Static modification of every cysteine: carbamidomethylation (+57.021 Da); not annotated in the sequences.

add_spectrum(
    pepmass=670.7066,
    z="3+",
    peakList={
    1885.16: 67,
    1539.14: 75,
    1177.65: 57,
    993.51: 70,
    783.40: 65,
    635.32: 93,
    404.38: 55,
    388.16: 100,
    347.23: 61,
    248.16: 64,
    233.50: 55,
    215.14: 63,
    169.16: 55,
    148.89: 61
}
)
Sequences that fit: {"LTAERPDPILAVVCGAVTK": "90%"}
Modified residues: only the fixed ones
Share of listed intensity explained: 43%
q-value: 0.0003
Taxon: Sordaria macrospora
Neutral mass: 2009.098 Da
Explained peaks: 215.14 is b2, 248.16 is y2, 347.23 is y3, 635.32 is y6, 783.40 is b7, 1177.65 is b11

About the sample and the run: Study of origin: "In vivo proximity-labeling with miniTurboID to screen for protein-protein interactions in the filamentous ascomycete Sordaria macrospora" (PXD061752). Sample: Sordaria macrospora. The sample: material: mycelium, biotin affinity-enriched proteins; medium: Biomalt maize medium. Proteolysis was carried out with trypsin. Which instrument? Q Exactive HF. Fragment m/z values are singly charged equivalents where a charge could be assigned, and as recorded otherwise.